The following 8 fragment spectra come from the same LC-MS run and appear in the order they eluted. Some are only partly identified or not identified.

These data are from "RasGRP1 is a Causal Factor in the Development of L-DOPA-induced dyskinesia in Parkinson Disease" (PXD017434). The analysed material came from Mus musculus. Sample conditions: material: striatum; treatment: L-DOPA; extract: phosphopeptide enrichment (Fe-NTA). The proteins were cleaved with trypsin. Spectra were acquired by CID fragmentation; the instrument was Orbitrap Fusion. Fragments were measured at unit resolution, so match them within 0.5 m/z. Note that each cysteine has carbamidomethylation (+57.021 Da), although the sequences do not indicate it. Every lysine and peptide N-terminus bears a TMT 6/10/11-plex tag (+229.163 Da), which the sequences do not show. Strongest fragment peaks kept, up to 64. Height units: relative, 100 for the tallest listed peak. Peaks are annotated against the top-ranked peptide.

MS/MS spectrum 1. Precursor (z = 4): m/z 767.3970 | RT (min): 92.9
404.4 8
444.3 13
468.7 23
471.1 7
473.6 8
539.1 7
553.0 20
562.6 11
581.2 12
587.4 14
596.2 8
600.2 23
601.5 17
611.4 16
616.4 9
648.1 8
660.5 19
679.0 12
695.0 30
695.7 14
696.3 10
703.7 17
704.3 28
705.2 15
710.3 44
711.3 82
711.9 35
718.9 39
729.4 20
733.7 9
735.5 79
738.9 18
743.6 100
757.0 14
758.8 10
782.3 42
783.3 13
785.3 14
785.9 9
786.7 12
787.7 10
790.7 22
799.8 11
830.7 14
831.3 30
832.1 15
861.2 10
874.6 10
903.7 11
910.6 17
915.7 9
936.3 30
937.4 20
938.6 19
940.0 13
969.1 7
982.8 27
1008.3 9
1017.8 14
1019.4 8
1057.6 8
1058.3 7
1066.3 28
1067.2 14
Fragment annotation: no ion series assigned
Proposed sequence: unidentified

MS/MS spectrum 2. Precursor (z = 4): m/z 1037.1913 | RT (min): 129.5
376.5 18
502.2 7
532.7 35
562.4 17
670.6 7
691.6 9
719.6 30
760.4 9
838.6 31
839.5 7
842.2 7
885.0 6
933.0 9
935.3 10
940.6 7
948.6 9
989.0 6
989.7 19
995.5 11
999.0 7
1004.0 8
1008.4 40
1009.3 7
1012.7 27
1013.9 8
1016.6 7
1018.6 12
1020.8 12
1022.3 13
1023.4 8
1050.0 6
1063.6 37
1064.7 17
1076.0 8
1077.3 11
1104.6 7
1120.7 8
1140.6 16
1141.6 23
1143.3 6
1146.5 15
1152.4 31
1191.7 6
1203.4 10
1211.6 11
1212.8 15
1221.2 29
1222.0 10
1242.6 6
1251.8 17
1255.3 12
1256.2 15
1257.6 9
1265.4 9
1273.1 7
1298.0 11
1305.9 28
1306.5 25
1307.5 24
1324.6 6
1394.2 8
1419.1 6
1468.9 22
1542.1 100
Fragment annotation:
y3	562.4
y5	838.6
y7	1063.6
y7++	532.7
y9++	670.6
b9	1146.5
b17++	999.0
b18++	1077.3
b21++	1221.2
y11-H3PO4++	760.4
y20-H3PO4++	1273.1
y22-H3PO4++	1394.2
b11-H2O	1242.6
b23-H3PO4++	1305.9
b25-H3PO4++	1419.1
parent-H3PO4++++	1012.7
y5 iso1	839.5
y7 iso1	1064.7
Proposed sequence: GPSSQEDESGGLEDS[Phospho]PDRGACST[Phospho]PEM[Oxidation]PQFESVK selected as M+1
Conf.: low, 45%
Runners-up: GPSSQEDESGGLEDS[Phospho]PDRGACS[Phospho]TPEM[Oxidation]PQFESVK selected as M+1 - very low, 15%; none of these - low, 40%

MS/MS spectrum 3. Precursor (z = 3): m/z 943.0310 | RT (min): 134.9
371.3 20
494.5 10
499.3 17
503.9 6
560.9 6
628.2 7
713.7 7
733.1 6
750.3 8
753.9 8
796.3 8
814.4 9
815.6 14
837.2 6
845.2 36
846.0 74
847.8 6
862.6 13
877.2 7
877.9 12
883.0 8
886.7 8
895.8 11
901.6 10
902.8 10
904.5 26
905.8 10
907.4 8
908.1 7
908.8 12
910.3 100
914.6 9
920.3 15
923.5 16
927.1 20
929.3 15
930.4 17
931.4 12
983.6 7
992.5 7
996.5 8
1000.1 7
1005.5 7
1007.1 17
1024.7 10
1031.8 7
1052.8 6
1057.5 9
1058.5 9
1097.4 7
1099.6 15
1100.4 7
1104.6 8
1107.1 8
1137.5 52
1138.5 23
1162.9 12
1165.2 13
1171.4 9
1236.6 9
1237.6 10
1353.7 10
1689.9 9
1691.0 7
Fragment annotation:
y3	371.3
y4	499.3
y6	814.4
y7	929.3
y14++	845.2
b7	1137.5
b15++	1007.1
y8-NH3	983.6
b11-H3PO4++	750.3
b12-H2O++	847.8
y19-NH3++ or y19-H2O++	1171.4
b7 iso1	1138.5
Proposed sequence: S[Phospho]ADCS[Phospho]VQTDDEDNADWEQPVR selected as M+1
Conf.: low, 50%
Runners-up: SADCS[Phospho]VQT[Phospho]DDEDNADWEQPVR selected as M+1 - very low, 30%; S[Phospho]ADCSVQT[Phospho]DDEDNADWEQPVR selected as M+1 - very low, 10%; none of these - very low, 10%

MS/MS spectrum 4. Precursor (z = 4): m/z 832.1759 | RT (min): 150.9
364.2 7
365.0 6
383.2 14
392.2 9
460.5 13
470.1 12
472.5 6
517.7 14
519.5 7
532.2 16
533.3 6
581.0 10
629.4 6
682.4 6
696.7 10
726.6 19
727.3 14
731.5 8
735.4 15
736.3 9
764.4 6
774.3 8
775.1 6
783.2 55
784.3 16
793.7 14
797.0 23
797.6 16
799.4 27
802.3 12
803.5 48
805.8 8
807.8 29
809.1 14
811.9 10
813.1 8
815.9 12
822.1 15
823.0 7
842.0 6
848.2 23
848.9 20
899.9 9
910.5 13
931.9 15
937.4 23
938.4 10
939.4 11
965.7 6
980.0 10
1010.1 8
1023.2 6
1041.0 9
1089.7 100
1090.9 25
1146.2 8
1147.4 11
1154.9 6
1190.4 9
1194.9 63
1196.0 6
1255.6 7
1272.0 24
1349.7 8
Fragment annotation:
y14++	731.5
y17++	899.9
y20++	1041.0
y21++	1089.7
y23++	1194.9
y23+++	797.0
y24+++	815.9
y25++	1272.0
y25+++	848.2
b4	532.2
b5	629.4
b9	937.4
b17++	848.9
b4 iso1	533.3
b9 iso1	938.4
Proposed sequence: STGGPPGPGPLPGPQGLS[Phospho]SSSGSRELLGAELR selected as M+1
Conf.: low, 50%
Runners-up: STGGPPGPGPLPGPQGLSSSSGS[Phospho]RELLGAELR selected as M+1 - very low, 20%; STGGPPGPGPLPGPQGLSSSS[Phospho]GSRELLGAELR selected as M+1 - very low, 5%; STGGPPGPGPLPGPQGLSS[Phospho]SSGSRELLGAELR selected as M+1 - very low, 5%; none of these - very low, 20%

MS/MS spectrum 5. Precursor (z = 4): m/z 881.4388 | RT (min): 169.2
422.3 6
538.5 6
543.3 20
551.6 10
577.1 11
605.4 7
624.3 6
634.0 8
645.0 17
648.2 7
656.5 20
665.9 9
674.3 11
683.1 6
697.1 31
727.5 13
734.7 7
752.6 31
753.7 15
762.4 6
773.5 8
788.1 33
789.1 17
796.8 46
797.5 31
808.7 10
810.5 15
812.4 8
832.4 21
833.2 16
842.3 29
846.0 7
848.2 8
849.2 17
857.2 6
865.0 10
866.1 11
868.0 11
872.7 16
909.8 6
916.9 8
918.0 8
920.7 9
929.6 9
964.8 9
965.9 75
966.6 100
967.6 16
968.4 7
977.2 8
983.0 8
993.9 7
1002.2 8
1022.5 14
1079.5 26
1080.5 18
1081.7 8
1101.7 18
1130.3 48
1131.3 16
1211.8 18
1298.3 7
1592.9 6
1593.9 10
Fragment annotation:
y10++	697.1
y12++	810.5
y15++	965.9
y16++	1022.5
y17++	1079.5
y18++	1130.3
y19++	1211.8
b4	656.5
b5	727.5
b7	929.6
b9	1101.7
b13	1592.9
b17++	1002.2
y15-H3PO4++	916.9
y2 or b3	543.3
parent-H3PO4++++	857.2
Proposed sequence: SLLLADSN[Deamidated]GYTNLPDVVQPSHSPTENS[Phospho]K
Conf.: high, 85%
Runners-up: none of these - very low, 15%
Formula: C144[13C]8H243N36[15N]2O55P; Theoretical neutral mass: 3521.7333 Da; Mass error: -2.0 ppm

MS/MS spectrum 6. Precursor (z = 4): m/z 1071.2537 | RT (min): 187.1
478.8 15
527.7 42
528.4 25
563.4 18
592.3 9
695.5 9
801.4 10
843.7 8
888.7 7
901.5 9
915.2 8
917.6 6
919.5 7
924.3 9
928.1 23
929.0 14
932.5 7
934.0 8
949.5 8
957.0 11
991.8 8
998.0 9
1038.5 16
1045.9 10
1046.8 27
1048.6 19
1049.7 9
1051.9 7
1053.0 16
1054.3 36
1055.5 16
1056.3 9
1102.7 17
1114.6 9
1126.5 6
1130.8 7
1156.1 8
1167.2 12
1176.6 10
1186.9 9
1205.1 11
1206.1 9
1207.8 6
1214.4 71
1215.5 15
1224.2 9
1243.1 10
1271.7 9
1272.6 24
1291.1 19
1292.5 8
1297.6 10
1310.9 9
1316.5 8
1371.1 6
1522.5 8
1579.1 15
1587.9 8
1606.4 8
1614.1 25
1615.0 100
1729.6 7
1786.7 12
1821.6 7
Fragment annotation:
y3	592.3
y7	1054.3
y7++	527.7
y8++	563.4
y14++	928.1
b6	901.5
b20++	1214.4
b25++	1522.5
b26++	1579.1
b27++	1614.1
y7-H3PO4++	478.8
y15-H3PO4++	957.0
y27-H3PO4++	1606.4
b10-H2O	1271.7
b10-NH3	1272.6
b20-H2O++	1205.1
parent-H3PO4++++	1046.8
y7 iso1	1055.5
Proposed sequence: ELNSEVASETESTVDSEFSRPQFEDLAPS[Phospho]PTSEK selected as M+1
Conf.: low, 45%
Runners-up: ELNSEVASETESTVDSEFSRPQFEDLAPSPT[Phospho]SEK selected as M+1 - very low, 20%; ELNSEVASETESTVDSEFSRPQFEDLAPSPTS[Phospho]EK selected as M+1 - very low, 10%; ELN[Deamidated]SEVASETESTVDSEFSRPQFEDLAPSPT[Phospho]SEK - very low, 10%; none of these - very low, 15%

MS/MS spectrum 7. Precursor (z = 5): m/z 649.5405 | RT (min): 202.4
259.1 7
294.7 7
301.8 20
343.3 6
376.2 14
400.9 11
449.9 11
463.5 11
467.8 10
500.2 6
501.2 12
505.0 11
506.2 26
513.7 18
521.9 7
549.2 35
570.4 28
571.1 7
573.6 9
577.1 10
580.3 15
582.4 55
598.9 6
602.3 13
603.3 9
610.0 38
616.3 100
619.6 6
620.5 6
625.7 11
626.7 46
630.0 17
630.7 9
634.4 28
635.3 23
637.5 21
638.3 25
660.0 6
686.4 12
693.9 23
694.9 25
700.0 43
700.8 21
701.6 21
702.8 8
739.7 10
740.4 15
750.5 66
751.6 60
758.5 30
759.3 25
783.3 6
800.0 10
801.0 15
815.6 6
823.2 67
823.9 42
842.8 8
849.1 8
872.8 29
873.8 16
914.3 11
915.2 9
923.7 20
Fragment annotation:
y1	376.2
y3	602.3
y3++	301.8
y4	783.3
y5++	449.9
y7++	570.4
y8++	634.4
y9++	700.0
y10++	750.5
y11++	800.0
b4	686.4
b7++	637.5
b8++	693.9
b9++	758.5
b10++	823.2
b11++	872.8
y12-H3PO4++	815.6
parent-H3PO4^5	630.0
Proposed sequence: ITELDKDLEEVTMQLQDT[Phospho]PEK selected as M+1
Conf.: very high, 99%
Formula: C129[13C]12H236N28[15N]3O50PS; Theoretical neutral mass: 3241.6649 Da

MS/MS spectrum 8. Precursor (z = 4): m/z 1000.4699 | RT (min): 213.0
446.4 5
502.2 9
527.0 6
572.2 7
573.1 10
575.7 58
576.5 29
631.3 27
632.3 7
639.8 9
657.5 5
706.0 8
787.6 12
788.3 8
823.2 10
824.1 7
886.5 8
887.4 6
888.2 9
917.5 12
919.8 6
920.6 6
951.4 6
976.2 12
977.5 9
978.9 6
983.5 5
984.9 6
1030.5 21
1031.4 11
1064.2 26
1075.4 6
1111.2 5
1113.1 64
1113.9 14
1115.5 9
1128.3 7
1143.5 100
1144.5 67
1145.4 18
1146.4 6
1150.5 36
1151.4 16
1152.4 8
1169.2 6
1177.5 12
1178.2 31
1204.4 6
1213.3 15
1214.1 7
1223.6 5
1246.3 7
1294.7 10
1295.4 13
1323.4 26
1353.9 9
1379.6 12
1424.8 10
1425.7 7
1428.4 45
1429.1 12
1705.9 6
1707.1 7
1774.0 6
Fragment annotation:
y4	446.4
y8	886.5
y10	1150.5
y10++	575.7
y12++	639.8
y23++	1213.3
y24++	1294.7
y25++	1323.4
y26++	1379.6
y27++	1428.4
b6	788.3
b7	917.5
b8	1030.5
b9	1143.5
b9++	572.2
b12++	706.0
b13++	787.6
b15	1774.0
b26++	1424.8
y22-H3PO4++	1128.3
a9	1115.5
y21-H3PO4++ or y20++	1064.2
y21++ or b19++	1113.1
y22++ or b20++	1177.5
b8 iso1	1031.4
b9 iso1	1144.5
y10 iso1	1151.4
Proposed sequence: EGSLGDELLPLGYAEPEPQEGAS[Phospho]AGAPS[Phospho]PTLELASR selected as M+1
Conf.: high, 90%
Runners-up: EGSLGDELLPLGYAEPEPQEGAS[Phospho]AGAPSPTLELAS[Phospho]R selected as M+1 - very low, 5%
Formula: C164[13C]4H268N41[15N]O66P2; Theoretical neutral mass: 3996.8486 Da